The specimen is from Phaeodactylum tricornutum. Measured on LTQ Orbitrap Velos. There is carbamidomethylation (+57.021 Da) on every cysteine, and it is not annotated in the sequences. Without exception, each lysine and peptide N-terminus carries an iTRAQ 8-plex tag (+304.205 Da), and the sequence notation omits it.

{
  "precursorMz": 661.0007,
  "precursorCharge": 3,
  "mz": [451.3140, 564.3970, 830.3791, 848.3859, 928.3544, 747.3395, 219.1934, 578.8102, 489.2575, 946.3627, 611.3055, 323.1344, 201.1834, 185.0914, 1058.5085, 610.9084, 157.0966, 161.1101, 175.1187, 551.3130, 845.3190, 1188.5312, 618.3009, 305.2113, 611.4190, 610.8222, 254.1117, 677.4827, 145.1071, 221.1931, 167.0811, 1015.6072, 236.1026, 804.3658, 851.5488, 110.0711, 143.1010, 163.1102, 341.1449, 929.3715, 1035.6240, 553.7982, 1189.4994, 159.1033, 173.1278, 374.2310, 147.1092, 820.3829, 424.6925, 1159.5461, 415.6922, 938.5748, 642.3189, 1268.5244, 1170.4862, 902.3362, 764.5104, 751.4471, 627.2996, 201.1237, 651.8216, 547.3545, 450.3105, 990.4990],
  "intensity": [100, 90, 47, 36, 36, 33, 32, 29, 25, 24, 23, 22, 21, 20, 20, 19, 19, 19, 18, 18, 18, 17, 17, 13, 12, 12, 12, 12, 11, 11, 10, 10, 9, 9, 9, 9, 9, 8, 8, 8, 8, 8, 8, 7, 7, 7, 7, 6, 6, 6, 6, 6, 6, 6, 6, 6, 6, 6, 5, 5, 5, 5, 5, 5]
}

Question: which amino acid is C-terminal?
K (lysine).

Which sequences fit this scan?
S(+79.97)DEETPSSSLLK
Assignment confidence: 99%
Runners-up: -

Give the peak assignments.
internal PS-CO 157.10
internal PS-H2O 167.08
internal SL-CO 173.13
internal PS 185.09
internal SL 201.12
whole tag 305.21
y1+ 451.31
b2-H3PO4+ 489.26
y2+ 564.40
b3-H3PO4+ 618.30
y3+ 677.48
b4-H3PO4+ 747.34
y4+ 764.51
b4+ 845.32
b5-H3PO4+ 848.39
y5+ 851.55
b5-H2O+ 928.35
b5-H2O+ M+1 929.37
y6+ 938.57
b5+ 946.36
y7+ 1035.62

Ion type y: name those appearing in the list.
y1, y2, y3, y4, y5, y6 and y7.

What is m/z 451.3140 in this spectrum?
m/z 451.3140 is y1+: the last residue (K), charge 1+.

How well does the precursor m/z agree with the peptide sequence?
A theoretical m/z of 661.0044 puts the error at -5.6 ppm.